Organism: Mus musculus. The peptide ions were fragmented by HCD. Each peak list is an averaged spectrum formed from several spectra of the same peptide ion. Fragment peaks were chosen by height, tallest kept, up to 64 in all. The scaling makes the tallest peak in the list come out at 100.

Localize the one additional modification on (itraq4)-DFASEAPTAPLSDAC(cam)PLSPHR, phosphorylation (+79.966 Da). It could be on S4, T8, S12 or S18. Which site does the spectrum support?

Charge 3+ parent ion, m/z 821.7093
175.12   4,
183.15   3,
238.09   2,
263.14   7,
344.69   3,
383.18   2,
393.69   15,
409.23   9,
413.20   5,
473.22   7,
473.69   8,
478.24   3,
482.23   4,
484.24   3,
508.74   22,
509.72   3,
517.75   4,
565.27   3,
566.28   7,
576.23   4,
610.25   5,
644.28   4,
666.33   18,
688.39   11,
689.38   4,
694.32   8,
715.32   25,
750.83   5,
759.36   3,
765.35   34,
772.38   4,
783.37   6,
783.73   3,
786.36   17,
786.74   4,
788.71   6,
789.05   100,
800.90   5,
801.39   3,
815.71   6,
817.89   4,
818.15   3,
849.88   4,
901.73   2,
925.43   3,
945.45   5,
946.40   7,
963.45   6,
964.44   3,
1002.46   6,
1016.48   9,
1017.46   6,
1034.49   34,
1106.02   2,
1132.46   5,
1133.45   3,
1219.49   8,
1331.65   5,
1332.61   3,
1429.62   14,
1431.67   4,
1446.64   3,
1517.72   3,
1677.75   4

Agreement with y6^2 at 393.69, y7^2 at 473.69 and y6 at 786.36 is found for S18 but not for S12. The evidence from y6^2 at 393.69, y12^2 at 715.32 and y6 at 786.36 fits S18 and not T8. On the basis of y12^2 at 715.32, b6 at 765.35 and y6 at 786.36, the site that fits is S18, not S4. The modification sits at S18, so the peptide is (itraq4)-DFASEAPTAPLSDAC(cam)PLS(ph)PHR.

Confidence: 99%
Peaks accounted for: 175.12 y1, 409.23 y3, 576.23 y4, 786.36 y6, 393.69 y6^2, 946.40 y7, 473.69 y7^2, 1132.46 y9, 1219.49 y10, 610.25 y10^2, 1429.62 y12, 715.32 y12^2, 750.83 y13^2, 849.88 y15^2, 478.24 b3, 565.27 b4, 694.32 b5, 765.35 b6, 963.45 b8, 1034.49 b9, 1331.65 b12, 1517.72 b14, 1677.75 b15, 688.39 y6-H3PO4, 344.69 y6-H3PO4^2, 517.75 y9-H3PO4^2, 666.33 y12-H3PO4^2, 800.90 y15-H3PO4^2, 945.45 b8-H2O, 1016.48 b9-H2O, 789.05 parent-H3PO4^3, 815.71 parent-H2O^3, 413.20 int PLSD, 484.24 int PLSDA, 644.28 int PLSDAC(cam), 1133.45 y9 13C